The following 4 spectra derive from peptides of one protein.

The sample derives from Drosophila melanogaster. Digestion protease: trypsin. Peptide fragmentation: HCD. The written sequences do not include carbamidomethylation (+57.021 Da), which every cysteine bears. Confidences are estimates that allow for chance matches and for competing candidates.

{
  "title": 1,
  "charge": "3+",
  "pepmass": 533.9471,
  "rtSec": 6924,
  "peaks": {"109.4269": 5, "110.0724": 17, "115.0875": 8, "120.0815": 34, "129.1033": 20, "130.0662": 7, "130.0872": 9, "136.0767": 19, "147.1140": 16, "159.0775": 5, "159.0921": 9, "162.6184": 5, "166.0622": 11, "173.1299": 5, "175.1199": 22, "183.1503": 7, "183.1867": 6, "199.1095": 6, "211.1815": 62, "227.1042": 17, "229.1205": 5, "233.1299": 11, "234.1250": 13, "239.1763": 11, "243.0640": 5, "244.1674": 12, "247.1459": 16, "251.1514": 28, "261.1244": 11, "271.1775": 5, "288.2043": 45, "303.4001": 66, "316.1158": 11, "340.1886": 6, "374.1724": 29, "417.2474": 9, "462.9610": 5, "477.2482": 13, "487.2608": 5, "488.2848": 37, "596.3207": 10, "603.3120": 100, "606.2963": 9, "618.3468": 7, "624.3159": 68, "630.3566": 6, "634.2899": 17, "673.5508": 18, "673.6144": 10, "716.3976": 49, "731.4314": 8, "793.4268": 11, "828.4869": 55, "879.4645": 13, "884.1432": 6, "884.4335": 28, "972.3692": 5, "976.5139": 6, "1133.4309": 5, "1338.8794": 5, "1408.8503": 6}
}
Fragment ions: imm. H = 110.0724; imm. F = 120.0815; imm. Y = 136.0767; y1 = 175.1199; PE-CO internal = 199.1095; PE internal = 227.1042; ID internal = 229.1205; PY-CO internal = 233.1299; b2 = 251.1514; PY internal = 261.1244; y2-NH3 = 271.1775; y2 = 288.2043; DAE internal = 316.1158; PEF internal = 374.1724; y3 = 417.2474; b4 = 477.2482; y4 = 488.2848; a5 = 596.3207; y5 = 603.3120; b5 = 624.3159; PEFPY internal = 634.2899; y6 = 716.3976; y7 = 879.4645; b7 = 884.4335; y8 = 976.5139
Plausible peptides:
#1 IHPEFPYIDAEIR | high

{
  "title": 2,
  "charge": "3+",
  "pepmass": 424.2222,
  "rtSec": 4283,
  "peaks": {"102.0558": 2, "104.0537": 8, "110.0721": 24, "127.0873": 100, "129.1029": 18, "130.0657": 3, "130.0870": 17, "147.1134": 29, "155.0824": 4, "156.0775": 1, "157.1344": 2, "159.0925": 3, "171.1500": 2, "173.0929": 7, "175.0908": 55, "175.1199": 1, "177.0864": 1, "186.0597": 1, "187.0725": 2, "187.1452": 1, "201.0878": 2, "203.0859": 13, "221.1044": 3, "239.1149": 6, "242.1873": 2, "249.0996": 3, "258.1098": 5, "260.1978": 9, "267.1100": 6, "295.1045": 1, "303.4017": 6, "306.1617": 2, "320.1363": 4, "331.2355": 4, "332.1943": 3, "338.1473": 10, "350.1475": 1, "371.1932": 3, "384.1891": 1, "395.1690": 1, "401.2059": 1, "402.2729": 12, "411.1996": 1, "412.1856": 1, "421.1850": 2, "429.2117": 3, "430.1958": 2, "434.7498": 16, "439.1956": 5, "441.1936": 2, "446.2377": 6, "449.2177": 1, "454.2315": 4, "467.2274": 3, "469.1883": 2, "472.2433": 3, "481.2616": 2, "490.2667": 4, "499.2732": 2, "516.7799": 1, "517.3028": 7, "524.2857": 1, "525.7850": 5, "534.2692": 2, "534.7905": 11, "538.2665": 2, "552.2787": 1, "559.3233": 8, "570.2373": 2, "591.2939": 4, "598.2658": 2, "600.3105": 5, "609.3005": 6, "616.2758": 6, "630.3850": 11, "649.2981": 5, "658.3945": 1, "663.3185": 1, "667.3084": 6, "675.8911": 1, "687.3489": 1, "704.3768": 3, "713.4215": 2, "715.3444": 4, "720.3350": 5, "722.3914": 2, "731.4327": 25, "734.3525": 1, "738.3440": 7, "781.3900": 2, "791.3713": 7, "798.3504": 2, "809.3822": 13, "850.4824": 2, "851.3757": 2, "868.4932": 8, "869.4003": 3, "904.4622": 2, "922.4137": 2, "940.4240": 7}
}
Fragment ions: imm. E = 102.0558; imm. M = 104.0537; imm. H = 110.0721; y1-H2O = 129.1029; y1-NH3 = 130.0870; y1 = 147.1134; AE-CO internal = 173.0929; a2 = 175.0908; DA internal = 187.0725; AE internal = 201.0878; b2 = 203.0859; HT-H2O internal = 221.1044; HT internal = 239.1149; y2-H2O = 242.1873; EH-H2O internal = 249.0996; DAA internal = 258.1098; y2 = 260.1978; EH internal = 267.1100; AEH-H2O internal = 320.1363; y3 = 331.2355; AEH internal = 338.1473; IDAA internal = 371.1932; TIDA internal = 401.2059; y4 = 402.2729; y8++ = 434.7498; AEHT internal = 439.1956; HTID internal = 467.2274; MAEH internal = 469.1883; y9-H2O++ = 490.2667; y9++ = 499.2732; y5 = 517.3028; y10-H2O++ = 525.7850; y10++ = 534.7905; y11++ = 600.3105; y6 = 630.3850; y7-H2O = 713.4215; y7 = 731.4327; y8-H2O = 850.4824; b8-H2O = 851.3757; y8 = 868.4932; b9-H2O = 922.4137; b9 = 940.4240
Plausible peptides:
#1 AMAEHTIDAAIK | high

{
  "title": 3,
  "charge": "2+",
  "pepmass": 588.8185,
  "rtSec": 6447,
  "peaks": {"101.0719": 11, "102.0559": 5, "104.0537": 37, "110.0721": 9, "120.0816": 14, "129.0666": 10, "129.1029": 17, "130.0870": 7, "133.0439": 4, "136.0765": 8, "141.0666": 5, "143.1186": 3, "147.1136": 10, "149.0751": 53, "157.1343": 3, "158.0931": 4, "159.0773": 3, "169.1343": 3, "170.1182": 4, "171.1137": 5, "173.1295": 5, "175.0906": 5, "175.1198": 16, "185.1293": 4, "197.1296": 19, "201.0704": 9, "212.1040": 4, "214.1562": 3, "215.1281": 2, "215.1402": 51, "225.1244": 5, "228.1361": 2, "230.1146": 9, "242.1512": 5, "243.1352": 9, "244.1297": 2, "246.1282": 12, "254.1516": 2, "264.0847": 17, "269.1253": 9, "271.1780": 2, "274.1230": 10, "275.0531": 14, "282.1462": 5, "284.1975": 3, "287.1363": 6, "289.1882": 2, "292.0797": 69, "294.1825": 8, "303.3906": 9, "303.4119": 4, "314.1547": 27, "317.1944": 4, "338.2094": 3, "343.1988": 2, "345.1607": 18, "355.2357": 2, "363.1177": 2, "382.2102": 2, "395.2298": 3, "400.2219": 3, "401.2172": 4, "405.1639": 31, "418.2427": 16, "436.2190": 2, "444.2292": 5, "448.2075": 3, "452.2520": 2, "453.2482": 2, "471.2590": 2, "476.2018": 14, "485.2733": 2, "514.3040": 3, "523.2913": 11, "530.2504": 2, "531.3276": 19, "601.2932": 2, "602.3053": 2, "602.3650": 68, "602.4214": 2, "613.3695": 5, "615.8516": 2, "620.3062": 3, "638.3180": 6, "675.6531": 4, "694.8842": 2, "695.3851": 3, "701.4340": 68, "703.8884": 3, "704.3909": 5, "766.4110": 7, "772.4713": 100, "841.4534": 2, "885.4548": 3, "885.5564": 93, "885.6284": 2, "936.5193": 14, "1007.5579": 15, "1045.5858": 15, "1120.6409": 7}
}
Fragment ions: imm. M = 104.0537; imm. C(cam) = 133.0439; AV-CO internal = 143.1186; LA-CO internal = 157.1343; y1-NH3 = 158.0931; AV internal = 171.1137; y1 = 175.1198; LA internal = 185.1293; LT-H2O internal = 197.1296; LT internal = 215.1402; AVA internal = 242.1512; TAA internal = 244.1297; CL-CO internal = 246.1282; a2 = 264.0847; CL internal = 274.1230; LAV internal = 284.1975; b2 = 292.0797; y3 = 317.1944; CLA internal = 345.1607; LAVA internal = 355.2357; y4-NH3 = 401.2172; b3 = 405.1639; y4 = 418.2427; CLAV internal = 444.2292; a4 = 448.2075; b4 = 476.2018; y5-NH3 = 514.3040; y5 = 531.3276; y6 = 602.3650; y7 = 701.4340; y8 = 772.4713; y9 = 885.5564; y10 = 1045.5858
Plausible peptides:
#1 MCLAVALTAAR | high

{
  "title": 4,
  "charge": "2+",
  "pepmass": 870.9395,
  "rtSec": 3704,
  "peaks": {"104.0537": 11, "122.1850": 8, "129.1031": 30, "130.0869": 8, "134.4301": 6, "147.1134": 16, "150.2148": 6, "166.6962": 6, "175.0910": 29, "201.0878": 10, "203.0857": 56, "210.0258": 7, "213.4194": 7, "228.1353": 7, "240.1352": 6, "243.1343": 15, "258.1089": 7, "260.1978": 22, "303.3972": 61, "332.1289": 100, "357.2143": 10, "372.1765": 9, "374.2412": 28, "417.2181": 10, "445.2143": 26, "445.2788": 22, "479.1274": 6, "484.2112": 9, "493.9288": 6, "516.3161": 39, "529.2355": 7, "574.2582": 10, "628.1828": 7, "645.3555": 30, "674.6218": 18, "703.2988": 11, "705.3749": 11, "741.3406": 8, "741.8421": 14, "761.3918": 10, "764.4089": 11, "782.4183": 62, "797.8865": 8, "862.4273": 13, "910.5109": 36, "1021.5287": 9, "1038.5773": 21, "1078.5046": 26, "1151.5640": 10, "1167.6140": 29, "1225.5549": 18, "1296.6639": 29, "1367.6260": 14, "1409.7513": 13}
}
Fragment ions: imm. M = 104.0537; y1-H2O = 129.1031; y1-NH3 = 130.0869; y1 = 147.1134; a2 = 175.0910; AE internal = 201.0878; b2 = 203.0857; NL internal = 228.1353; EL internal = 243.1343; EQ internal = 258.1089; y2 = 260.1978; b3 = 332.1289; y3-NH3 = 357.2143; ELE internal = 372.1765; y3 = 374.2412; a4 = 417.2181; b4 = 445.2143; y4 = 445.2788; y5 = 516.3161; b5 = 574.2582; y6 = 645.3555; b6 = 703.2988; y12++ = 705.3749; b13++ = 741.3406; b13++ M+1 = 741.8421; y7-H2O = 764.4089; y7 = 782.4183; b14++ = 797.8865; p-NH3++ = 862.4273; y8 = 910.5109; y9 = 1038.5773; b9-H2O = 1078.5046; y10 = 1167.6140; b10 = 1225.5549; y11 = 1296.6639; b12 = 1367.6260; y12 = 1409.7513
Plausible peptides:
#1 MAELEEQKHEAANLK | high

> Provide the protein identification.
Glycerol-3-phosphate dehydrogenase (Gpo1, Q7K569).

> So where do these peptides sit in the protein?
MCLAVALTAAR (222-232), AMAEHTIDAAIK (435-446), IHPEFPYIDAEIR (521-533), MAELEEQKHEAANLK (699-713).

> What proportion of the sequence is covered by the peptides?
The protein has 724 residues and they cover 51 of them (7%).